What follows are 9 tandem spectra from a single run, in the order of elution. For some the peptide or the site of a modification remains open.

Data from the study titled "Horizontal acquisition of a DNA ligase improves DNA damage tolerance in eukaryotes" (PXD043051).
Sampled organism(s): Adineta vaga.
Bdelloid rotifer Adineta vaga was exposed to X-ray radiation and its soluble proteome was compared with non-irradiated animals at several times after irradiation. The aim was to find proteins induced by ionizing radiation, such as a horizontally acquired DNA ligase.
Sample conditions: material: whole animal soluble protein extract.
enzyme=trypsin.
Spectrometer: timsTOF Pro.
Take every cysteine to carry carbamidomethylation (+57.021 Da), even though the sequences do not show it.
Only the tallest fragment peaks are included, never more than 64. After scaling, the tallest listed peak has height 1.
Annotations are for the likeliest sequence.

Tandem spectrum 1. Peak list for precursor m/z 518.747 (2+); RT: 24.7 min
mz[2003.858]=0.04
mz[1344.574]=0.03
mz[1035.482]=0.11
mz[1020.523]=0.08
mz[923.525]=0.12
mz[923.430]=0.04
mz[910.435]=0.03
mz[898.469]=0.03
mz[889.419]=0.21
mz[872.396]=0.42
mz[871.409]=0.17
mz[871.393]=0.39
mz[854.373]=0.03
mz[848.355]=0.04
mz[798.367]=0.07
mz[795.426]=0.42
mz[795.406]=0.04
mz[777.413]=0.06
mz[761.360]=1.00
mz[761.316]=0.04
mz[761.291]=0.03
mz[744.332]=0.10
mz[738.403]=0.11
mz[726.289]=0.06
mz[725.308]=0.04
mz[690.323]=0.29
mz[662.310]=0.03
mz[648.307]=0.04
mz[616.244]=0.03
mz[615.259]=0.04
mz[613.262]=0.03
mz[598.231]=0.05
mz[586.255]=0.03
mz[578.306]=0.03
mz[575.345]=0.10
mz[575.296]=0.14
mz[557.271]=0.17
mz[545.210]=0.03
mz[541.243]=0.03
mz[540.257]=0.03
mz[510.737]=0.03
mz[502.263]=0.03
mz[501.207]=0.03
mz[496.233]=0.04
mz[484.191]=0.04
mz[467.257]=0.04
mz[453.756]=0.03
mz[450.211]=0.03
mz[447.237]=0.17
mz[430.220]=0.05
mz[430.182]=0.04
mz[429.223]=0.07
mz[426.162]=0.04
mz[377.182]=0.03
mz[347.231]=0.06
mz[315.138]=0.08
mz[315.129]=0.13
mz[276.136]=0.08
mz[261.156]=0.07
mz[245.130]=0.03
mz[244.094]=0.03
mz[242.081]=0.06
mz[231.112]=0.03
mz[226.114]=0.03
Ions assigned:
261.156 y2 +NK
447.237 y3 +W
575.296 y4 +Q
690.323 y5 +D
761.360 y6 +A
889.419 y7 +Q
276.136 b2 +FQ
429.223 y3-H2O
744.332 y6-NH3
871.409 y7-H2O
872.396 y7-NH3
244.094 internal DQ
315.129 internal QAD
Potential peptides:
1) FQADQWNK (99%)
PTMs: none | Formula: C47H65N13O14 | Theoretical neutral mass: 1035.4774 Da | Bonds covered: 6 of 7

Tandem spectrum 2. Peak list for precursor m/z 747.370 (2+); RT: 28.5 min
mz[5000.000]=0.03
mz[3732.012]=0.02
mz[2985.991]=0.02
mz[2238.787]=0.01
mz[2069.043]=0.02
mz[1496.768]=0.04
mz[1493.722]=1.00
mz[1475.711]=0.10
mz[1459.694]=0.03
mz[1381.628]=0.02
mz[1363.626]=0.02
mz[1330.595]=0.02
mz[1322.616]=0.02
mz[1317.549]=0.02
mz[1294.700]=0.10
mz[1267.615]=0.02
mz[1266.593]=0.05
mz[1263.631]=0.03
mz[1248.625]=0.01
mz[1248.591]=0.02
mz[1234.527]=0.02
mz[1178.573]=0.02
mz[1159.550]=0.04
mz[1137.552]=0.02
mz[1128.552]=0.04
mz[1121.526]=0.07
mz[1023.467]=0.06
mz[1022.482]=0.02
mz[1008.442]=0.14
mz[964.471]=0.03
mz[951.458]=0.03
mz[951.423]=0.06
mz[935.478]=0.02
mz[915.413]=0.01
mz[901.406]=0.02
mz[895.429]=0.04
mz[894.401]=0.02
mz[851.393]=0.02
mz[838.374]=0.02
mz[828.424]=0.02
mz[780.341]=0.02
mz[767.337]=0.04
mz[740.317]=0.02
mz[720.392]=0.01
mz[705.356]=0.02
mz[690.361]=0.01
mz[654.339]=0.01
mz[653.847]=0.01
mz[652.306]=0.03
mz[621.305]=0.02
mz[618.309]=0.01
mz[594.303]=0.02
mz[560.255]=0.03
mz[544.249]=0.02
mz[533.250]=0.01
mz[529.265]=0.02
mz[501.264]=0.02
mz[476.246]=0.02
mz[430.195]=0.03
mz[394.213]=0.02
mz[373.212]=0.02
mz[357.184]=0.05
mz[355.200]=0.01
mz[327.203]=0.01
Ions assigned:
828.424 y6
1128.552 y8 +HY
780.341 b6
1234.527 b9 +YYQ
1330.595 b10-NH3
1493.722 precursor
Potential peptides:
1) DHIHYNYYQLK (75%)

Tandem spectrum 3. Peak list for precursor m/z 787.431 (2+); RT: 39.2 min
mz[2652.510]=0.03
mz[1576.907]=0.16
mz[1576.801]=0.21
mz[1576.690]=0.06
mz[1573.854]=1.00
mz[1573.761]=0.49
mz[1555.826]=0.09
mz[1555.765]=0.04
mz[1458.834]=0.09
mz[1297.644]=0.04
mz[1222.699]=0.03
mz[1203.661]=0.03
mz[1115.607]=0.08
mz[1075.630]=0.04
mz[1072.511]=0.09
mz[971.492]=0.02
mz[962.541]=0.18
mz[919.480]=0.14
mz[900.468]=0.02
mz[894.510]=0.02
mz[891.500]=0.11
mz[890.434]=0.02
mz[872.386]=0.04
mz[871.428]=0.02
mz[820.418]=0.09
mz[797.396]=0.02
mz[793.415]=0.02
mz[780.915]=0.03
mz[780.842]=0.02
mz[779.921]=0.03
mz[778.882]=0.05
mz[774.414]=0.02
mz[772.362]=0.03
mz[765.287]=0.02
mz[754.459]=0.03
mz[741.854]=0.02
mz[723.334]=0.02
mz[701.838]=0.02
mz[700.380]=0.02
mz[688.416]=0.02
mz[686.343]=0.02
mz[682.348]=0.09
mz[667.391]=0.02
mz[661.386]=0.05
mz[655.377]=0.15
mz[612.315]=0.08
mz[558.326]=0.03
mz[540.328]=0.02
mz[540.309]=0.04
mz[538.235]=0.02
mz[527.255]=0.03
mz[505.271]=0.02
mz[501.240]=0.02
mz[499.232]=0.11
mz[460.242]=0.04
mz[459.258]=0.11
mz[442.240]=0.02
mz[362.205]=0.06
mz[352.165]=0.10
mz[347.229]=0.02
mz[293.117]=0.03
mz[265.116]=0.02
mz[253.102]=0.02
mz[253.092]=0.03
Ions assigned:
362.205 y3 +SQK
459.258 y4 +P
558.326 y5 +V
655.377 y6 +P
754.459 y7 +V
891.500 y8 +H
962.541 y9 +A
1075.630 y10 +I
1222.699 y11 +F
661.386 y12++ +V
1458.834 y13 +H
253.092 b2 +DH
352.165 b3 +V
499.232 b4 +F
612.315 b5 +I
820.418 b7 +AH
919.480 b8 +V
460.242 b8++
1115.607 b10 +PV
540.309 y5-H2O
1573.854 precursor
Potential peptides:
1) DHVFIAHVPVPSQK (99%)
PTMs: none | Formula: C73H112N20O19 | Theoretical neutral mass: 1572.8413 Da | Bonds covered: 11 of 13

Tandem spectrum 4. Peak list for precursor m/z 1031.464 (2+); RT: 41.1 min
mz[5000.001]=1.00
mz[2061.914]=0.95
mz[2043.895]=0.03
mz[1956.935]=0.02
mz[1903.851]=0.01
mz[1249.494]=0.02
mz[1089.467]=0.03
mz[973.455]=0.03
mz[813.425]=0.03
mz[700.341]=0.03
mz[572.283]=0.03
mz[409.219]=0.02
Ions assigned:
1089.467 y9
1249.494 y10 +C
1903.851 y15
409.219 b4
572.283 b5 +Y
700.341 b6 +Q
813.425 b7 +L
973.455 b8 +C
2061.914 precursor
Potential peptides:
1) GTHLYQLCPSANYYSCK (90%)
PTMs: only the fixed ones | Formula: C90H132N24O28S2 | Theoretical neutral mass: 2060.9084 Da | Bonds covered: 6 of 16

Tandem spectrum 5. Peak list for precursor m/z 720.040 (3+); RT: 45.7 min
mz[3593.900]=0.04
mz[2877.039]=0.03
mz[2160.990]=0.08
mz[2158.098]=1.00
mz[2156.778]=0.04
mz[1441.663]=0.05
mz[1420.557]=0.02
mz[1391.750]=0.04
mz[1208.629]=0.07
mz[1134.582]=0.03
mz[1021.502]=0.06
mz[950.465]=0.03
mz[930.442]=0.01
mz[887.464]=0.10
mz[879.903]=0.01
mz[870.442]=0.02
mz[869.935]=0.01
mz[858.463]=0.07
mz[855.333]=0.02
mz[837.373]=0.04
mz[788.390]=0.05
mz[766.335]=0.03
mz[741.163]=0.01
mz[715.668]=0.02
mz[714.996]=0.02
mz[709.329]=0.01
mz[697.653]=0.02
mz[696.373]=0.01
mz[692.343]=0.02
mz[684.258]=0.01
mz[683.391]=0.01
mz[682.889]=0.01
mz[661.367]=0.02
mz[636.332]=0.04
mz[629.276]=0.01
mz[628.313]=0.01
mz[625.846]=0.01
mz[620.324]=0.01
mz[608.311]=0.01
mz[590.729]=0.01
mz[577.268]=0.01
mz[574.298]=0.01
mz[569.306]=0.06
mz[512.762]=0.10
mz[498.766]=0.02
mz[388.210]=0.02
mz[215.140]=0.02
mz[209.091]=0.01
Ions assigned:
766.335 y7
837.373 y8 +A
950.465 y9 +L
1021.502 y10 +A
1134.582 y11 +I
636.332 y12++ +H
788.390 b7
887.464 b8 +V
512.762 b9++ +H
569.306 b10++ +I
1208.629 b11 +A
661.367 b12++ +L
869.935 b16++
870.442 b8-NH3
2158.098 precursor
Potential peptides:
1) RDTQSSLVHIALACEGVSSK (90%)
PTMs: only the fixed ones | Formula: C89H152N28O32S | Theoretical neutral mass: 2157.0848 Da | Bonds covered: 8 of 19

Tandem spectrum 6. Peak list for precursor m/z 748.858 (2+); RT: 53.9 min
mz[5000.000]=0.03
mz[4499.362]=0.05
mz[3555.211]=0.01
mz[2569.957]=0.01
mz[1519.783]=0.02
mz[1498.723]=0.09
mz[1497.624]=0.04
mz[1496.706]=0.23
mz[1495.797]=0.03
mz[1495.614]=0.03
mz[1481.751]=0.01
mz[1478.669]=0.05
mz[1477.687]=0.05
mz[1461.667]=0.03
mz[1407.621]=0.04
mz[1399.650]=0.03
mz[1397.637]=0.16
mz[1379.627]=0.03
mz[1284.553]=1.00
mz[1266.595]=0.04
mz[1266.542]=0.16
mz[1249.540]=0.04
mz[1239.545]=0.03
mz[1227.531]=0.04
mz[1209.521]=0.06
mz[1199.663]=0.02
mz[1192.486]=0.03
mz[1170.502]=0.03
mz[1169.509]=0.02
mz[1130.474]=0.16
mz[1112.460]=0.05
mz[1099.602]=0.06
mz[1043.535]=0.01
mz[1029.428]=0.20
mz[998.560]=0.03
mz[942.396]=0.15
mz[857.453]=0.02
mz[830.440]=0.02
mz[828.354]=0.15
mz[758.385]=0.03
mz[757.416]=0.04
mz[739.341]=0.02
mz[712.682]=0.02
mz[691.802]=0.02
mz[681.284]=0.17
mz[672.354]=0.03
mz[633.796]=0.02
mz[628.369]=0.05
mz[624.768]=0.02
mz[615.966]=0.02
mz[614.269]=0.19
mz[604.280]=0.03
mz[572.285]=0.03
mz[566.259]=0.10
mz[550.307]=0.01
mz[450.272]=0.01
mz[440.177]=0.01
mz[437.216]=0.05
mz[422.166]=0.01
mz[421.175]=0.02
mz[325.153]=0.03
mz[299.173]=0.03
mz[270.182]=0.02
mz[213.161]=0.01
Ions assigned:
437.216 y3 +FDR
566.259 y4 +E
681.284 y5 +D
828.354 y6 +F
942.396 y7 +N
1029.428 y8 +S
1130.474 y9 +T
1227.531 y10 +P
614.269 y10++
1284.553 y11 +G
1397.637 y12 +I
213.161 b2 +VI
270.182 b3 +G
1112.460 y9-H2O
1209.521 y10-H2O
1266.542 y11-H2O
1379.627 y12-H2O
450.272 b5-H2O
1496.706 precursor
Potential peptides:
1) VIGPTSNFDEFDR (99%)
PTMs: none | Formula: C66H97N17O23 | Theoretical neutral mass: 1495.6943 Da | Bonds covered: 10 of 12

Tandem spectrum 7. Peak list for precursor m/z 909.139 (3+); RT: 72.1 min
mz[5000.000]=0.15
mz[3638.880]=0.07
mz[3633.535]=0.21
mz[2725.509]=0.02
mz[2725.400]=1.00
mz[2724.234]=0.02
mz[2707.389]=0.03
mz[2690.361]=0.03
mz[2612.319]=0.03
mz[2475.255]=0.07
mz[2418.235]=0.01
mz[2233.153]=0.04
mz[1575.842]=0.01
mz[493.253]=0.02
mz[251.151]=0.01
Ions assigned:
1575.842 y15
2233.153 y21
2418.235 y23 +GQ
2475.255 y24 +G
2612.319 y25 +H
251.151 b2 +LH
493.253 b5 +GGQ
2725.400 precursor
Potential peptides:
1) LHGGQPANFLDVGGGVKEEQVLDAFK (60%)

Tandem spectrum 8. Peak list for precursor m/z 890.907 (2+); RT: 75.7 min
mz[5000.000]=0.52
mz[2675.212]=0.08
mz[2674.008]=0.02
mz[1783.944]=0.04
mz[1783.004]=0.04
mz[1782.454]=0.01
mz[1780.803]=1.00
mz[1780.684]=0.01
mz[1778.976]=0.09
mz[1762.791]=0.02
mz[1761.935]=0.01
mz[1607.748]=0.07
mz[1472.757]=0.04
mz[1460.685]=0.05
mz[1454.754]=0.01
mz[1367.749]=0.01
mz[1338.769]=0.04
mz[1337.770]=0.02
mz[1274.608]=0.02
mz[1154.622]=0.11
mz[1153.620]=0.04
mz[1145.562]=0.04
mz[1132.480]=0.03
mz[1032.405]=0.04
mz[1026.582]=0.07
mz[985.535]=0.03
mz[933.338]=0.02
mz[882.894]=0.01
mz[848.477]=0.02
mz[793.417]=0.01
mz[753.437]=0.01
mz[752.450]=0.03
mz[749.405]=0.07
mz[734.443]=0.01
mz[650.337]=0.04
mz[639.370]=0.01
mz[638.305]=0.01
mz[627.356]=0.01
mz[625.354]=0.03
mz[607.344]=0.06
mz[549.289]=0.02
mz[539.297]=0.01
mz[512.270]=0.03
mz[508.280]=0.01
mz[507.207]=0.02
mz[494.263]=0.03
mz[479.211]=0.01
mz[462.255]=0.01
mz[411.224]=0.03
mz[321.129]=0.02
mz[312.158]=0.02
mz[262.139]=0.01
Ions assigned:
262.139 y2 +DK
462.255 y4 +SI
549.289 y5 +S
650.337 y6 +T
749.405 y7 +V
848.477 y8 +V
985.535 y9 +H
1145.562 y10 +C
1274.608 y11 +E
1460.685 y12 +W
1607.748 y13 +F
321.129 b2 +[Acetyl]-MF
507.207 b3 +W
933.338 b6 +ECH
1032.405 b7 +V
479.211 a3
1780.803 precursor
Potential peptides:
1) [Acetyl]-MFWECHVVTSSIDK (99%)
PTMs: acetylation on the N-terminus | Formula: C79H117N19O24S2 | Theoretical neutral mass: 1779.7960 Da | Bonds covered: 11 of 13

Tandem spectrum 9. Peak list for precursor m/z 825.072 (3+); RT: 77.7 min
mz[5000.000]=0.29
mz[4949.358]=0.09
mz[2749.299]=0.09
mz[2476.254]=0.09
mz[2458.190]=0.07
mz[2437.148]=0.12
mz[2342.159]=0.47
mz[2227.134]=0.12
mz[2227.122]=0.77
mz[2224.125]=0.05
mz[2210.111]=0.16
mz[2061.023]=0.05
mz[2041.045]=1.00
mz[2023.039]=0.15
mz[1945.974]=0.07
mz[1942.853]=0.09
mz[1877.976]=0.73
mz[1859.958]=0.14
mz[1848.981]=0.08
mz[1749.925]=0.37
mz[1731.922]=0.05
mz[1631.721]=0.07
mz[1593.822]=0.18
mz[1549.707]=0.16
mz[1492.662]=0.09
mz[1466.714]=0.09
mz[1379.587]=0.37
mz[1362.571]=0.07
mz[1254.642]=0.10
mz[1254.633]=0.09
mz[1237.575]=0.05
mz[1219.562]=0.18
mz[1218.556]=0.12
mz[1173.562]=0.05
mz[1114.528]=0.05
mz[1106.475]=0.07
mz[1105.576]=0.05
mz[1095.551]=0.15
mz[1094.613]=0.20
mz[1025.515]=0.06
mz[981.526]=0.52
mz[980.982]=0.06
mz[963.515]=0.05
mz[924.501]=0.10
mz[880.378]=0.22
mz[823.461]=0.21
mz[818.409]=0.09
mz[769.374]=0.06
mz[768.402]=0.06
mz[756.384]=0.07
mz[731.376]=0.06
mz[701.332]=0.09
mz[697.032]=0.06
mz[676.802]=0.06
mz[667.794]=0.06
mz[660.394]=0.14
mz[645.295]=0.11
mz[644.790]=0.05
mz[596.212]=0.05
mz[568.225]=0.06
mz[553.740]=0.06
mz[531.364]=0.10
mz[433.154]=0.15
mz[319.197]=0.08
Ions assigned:
319.197 y3 +ATK
660.394 y6 +EIV
823.461 y7 +Y
924.501 y8 +T
981.526 y9 +G
1094.613 y10 +L
1254.642 y11 +C
1593.822 y14 +PEL
1749.925 y15 +R
1877.976 y16 +Q
2041.045 y17 +Y
2227.122 y18 +W
2342.159 y19 +D
433.154 b3 +MDW
596.212 b4 +Y
880.378 b6 +QR
1106.475 b8 +PE
553.740 b8++
1219.562 b9 +L
1379.587 b10 +C
1492.662 b11 +L
1549.707 b12 +G
1942.853 b15 +TYE
963.515 y9-H2O
1731.922 y15-H2O
1859.958 y16-H2O
2023.039 y17-H2O
2210.111 y18-NH3
1362.571 b10-NH3
568.225 a4
Potential peptides:
1) MDWYQRPELCLGTYEIVATK (99%)
PTMs: only the fixed ones | Formula: C111H169N27O33S2 | Theoretical neutral mass: 2472.1818 Da | Bonds covered: 15 of 19